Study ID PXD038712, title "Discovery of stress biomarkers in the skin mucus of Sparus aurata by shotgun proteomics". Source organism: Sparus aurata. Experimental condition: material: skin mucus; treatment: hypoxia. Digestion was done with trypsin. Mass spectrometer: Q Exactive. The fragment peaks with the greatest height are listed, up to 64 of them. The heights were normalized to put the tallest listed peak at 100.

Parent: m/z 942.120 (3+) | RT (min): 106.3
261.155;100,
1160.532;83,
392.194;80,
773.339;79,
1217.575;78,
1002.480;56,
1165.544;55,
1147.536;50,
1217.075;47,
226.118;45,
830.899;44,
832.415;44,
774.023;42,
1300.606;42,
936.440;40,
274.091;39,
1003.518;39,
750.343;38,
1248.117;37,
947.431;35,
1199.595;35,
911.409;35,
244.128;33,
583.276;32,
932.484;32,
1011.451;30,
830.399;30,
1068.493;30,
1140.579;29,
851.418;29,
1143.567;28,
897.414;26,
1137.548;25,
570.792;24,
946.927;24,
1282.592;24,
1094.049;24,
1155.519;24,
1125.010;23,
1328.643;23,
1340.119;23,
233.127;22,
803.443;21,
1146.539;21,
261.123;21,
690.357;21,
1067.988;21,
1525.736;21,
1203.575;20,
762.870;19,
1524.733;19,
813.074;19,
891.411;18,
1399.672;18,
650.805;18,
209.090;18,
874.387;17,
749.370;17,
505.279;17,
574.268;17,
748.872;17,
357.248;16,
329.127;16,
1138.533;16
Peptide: SADDRLDTKYPYVC(cam)HAELNAIMNK, probability 99%
Modified residues: carbamidomethylation on C14 | Monoisotopic mass: 2823.3320 Da | Bonds covered: 15 of 23 | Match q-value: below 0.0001 | Measured neutral mass: 2823.338 Da | Residues the ladder does not order: S1-D7, P11-Y12, N23-K24
Peaks accounted for: {"y2": 261.155, "b20++": 1160.532, "y3": 392.194, "b7": 773.339, "b21++ isotope": 1217.575, "b9": 1002.480, "b10": 1165.544, "b10-H2O": 1147.536, "b21++": 1217.075, "y14++ isotope": 830.899, "y11": 1300.606, "precursor-NH3+++": 936.440, "y9": 1003.518, "b16++ isotope": 947.431, "b15++": 911.409, "y2-NH3": 244.128, "b10++": 583.276, "y8": 932.484, "b17++": 1011.451, "y14++": 830.399, "b18++ isotope": 1068.493, "y10": 1140.579, "a10": 1137.548, "y10++": 570.792, "b16++": 946.927, "b22++": 1282.592, "b19++": 1125.010, "internal YP-CO": 233.127, "y7": 803.443, "internal YP": 261.123, "y6": 690.357, "b18++": 1067.988, "b13 isotope": 1525.736, "b13++": 762.870, "b13": 1524.733, "y12": 1399.672, "y11++": 650.805, "b8": 874.387, "y4": 505.279, "b10-H2O++": 574.268}